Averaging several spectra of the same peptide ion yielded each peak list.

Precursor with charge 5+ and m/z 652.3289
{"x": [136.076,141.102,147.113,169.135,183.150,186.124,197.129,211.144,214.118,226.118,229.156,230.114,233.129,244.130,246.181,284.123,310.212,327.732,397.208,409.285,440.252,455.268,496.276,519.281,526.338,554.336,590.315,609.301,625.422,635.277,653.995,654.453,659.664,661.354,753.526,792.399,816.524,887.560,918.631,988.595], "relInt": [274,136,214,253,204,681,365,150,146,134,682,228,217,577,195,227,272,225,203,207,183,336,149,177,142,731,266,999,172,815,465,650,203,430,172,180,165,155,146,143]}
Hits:
* Q[Gln->pyro-Glu]M[Oxidation]AVEIGREHTLFMHLTLVPYMAASGEVK	speculative
* Q[Gln->pyro-Glu]MAVEIGREHTLFM[Oxidation]HLTLVPYMAASGEVK	speculative
Assigned peaks (top candidate): 147.113 y1; 246.181 y2; 519.281 y5; 590.315 y6; 661.354 y7; 792.399 y8; 229.156 y2-NH3; 136.076 imm. Y

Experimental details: Organism(s): Escherichia coli. The technique used to fragment the peptides was HCD.